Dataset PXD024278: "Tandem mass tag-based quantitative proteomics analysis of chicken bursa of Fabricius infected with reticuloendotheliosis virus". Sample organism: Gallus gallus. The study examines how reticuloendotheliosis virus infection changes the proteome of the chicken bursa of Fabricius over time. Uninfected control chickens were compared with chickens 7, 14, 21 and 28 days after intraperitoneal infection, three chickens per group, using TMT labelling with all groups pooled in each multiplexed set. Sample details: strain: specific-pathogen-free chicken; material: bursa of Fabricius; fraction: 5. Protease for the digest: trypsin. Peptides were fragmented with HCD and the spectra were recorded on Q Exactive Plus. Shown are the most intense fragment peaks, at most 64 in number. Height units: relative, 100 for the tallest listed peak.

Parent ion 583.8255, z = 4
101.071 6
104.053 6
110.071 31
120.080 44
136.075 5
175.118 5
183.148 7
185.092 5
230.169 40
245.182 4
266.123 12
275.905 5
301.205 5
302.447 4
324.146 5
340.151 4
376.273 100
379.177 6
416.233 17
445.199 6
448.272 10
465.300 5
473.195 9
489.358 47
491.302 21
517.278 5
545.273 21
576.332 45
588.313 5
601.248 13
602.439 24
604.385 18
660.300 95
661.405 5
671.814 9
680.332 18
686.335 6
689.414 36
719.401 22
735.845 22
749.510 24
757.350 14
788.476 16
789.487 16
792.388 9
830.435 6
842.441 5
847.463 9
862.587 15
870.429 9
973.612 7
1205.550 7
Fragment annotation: 101.07: imm. Q, 104.05: imm. M, 110.07: imm. H, 120.08: imm. F, 230.17: intact tag, 245.18: y2++, 266.12: internal-HQ, 301.21: b1, 376.27: y1, 416.23: b2, 473.20: internal-MGFH, 489.36: y2, 517.28: a3, 545.27: b3, 602.44: y3, 660.30: b4, 671.81: b10++, 735.85: b11++, 749.51: y4, 757.35: b5, 792.39: b12++, 842.44: a6, 862.59: y5, 870.43: b6, 973.61: y6-NH3, 1205.55: b9
Best candidate: [+229.1629]-ADEDPIMGFHQIFLLK[+229.1629]
How sure: 99%
Molecular formula: C103[13C]8H172N22[15N]2O28S
Error: +1.1 ppm
Bonds covered: 13 of 15
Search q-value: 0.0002
Observed mass: 2331.273 Da
Apparently also in the isolation window: [+229.1629]-FAQIVLQDLDK[+229.1629] (3+, m/z 583.35): 448.27: b2, 491.30: y2, 576.33: b3, 604.39: y3, 689.41: b4, 788.48: b5, 847.46: y5